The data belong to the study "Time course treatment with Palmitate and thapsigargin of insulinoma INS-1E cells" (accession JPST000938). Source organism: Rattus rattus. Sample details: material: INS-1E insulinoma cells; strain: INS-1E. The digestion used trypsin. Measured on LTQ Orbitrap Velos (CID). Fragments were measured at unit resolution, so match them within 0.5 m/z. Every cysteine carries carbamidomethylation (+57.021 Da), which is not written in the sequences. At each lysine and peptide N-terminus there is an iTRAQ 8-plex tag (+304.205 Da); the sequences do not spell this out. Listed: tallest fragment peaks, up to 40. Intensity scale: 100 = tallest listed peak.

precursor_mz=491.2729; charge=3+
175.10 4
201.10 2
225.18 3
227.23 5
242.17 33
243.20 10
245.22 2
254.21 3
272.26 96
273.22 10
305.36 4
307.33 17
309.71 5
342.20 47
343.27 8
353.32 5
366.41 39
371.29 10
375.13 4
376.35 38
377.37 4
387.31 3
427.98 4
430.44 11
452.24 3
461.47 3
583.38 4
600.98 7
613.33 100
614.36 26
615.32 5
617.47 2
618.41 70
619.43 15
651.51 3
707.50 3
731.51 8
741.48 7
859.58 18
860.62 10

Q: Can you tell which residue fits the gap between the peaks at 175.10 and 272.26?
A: For a gap of 97.16, the match is proline (P), with residue mass 97.05.

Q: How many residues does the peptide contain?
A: 10 amino acid residues.

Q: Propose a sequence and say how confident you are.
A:
#1 AIELQPEDPR (prob. 99%)

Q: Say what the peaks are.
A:
mz,ion
175.10,y1
272.26,y2
387.31,y3
613.33,y5
307.33,y5(2+)
741.48,y6
371.29,y6(2+)
427.98,y7(2+)
376.35,b1
618.41,b3
731.51,b4
366.41,b4(2+)
859.58,b5
430.44,b5(2+)
600.98,b8(2+)
254.21,y2-H2O
461.47,a2
377.37,b1 M+1
614.36,y5 M+1
619.43,b3 M+1
860.62,b5 M+1

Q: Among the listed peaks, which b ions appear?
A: b1, b3, b4, b5 and b8.